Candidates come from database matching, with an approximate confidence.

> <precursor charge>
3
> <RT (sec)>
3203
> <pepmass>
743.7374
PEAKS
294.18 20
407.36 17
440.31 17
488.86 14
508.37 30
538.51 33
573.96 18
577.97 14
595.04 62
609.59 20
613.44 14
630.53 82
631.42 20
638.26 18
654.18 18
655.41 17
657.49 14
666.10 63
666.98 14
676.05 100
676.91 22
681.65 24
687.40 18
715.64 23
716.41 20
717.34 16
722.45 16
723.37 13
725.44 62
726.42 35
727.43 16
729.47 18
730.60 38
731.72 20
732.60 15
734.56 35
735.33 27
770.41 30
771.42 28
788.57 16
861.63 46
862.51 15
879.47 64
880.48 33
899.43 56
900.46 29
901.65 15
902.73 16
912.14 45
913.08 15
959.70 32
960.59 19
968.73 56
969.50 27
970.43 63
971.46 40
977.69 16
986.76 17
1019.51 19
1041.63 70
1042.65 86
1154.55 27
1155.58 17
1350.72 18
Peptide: HTSQAILQPVLAAEDFTIFK
ID confidence: 99%
Molecular formula: C103H161N25O30 | Calculated mass: 2228.1841 Da | Explained intensity: 59% | Cleavages seen: 12 of 19 | Cleavage: one end was not made by the enzyme
Marked peaks:
294.18 → y2
407.36 → y3
508.37 → y4
655.41 → y5
770.41 → y6
899.43 → y7
970.43 → y8
1041.63 → y9
1154.55 → y10
577.97 → y10 2+
1350.72 → y12
676.05 → y12 2+
638.26 → b6
879.47 → b8
440.31 → b8 2+
488.86 → b9 2+
538.51 → b10 2+
595.04 → b11 2+
630.53 → b12 2+
666.10 → b13 2+
730.60 → b14 2+
861.63 → b16 2+
912.14 → b17 2+
968.73 → b18 2+
959.70 → b18-H2O 2+
880.48 → b8 M+1
900.46 → y7 M+1
971.46 → y8 M+1
1155.58 → y10 M+1

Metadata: Synthetic tryptic peptides representing human proteins were made in pools of about 1,000 peptides and measured by LC-MS/MS. Runs differ by peptide pool and by fragmentation method (HCD, CID, ETD, EThCD), to build a spectral library for deep-learning spectrum prediction. Sample conditions: run type: standard; material: synthetic tryptic peptide pool. Fragmentation was carried out by CID, with Orbitrap Fusion ETD as the instrument. Fragment masses are of low resolution, good to about 0.5 m/z. These are synthetic peptides, not a digest.